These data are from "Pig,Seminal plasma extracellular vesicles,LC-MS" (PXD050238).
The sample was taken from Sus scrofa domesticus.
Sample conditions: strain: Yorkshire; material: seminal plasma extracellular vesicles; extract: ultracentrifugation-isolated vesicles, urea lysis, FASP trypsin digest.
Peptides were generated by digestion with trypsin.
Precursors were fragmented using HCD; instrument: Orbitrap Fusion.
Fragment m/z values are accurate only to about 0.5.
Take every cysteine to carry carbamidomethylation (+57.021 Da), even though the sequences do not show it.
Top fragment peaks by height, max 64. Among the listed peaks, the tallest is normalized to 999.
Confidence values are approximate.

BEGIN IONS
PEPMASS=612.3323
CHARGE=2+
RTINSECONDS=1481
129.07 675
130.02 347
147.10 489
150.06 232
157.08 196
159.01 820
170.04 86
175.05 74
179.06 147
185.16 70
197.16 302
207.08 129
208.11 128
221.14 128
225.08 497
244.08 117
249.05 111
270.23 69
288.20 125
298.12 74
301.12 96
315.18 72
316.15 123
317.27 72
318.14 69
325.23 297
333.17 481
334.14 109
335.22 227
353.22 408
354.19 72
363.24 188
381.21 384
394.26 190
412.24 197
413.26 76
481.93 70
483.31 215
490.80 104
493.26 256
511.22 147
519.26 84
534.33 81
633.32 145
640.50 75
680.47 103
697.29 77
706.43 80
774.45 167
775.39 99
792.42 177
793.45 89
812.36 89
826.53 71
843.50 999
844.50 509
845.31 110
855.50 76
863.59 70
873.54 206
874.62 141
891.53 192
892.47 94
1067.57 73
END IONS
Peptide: GVSHPLNSVWK (firm, 99%)
Formula: C56H86N16O15
Theoretical neutral mass: 1222.6459 Da
Precursor mass error: +3.4 ppm
Share of listed intensity explained: 58%
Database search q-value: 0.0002
Precursor neutral mass: 1222.650 Da
Order taken from the database: G1-V2, P5-L6
Annotation:
* 147.10 = y1+
* 333.17 = y2+
* 519.26 = y4+
* 633.32 = y5+
* 843.50 = y7+
* 490.80 = y8++
* 1067.57 = y9+
* 534.33 = y9++
* 157.08 = b2+
* 244.08 = b3+
* 381.21 = b4+
* 792.42 = b8+
* 891.53 = b9+
* 315.18 = y2-H2O+
* 316.15 = y2-NH3+
* 826.53 = y7-NH3+
* 481.93 = y8-H2O++
* 363.24 = b4-H2O+
* 774.45 = b8-H2O+
* 873.54 = b9-H2O+
* 129.07 = a2+
* 863.59 = a9+
* 353.22 = a4+ or b7++
* 159.01 = immonium W
* 793.45 = b8+ isotope
* 844.50 = y7+ isotope
* 874.62 = b9-H2O+ isotope
* 892.47 = b9+ isotope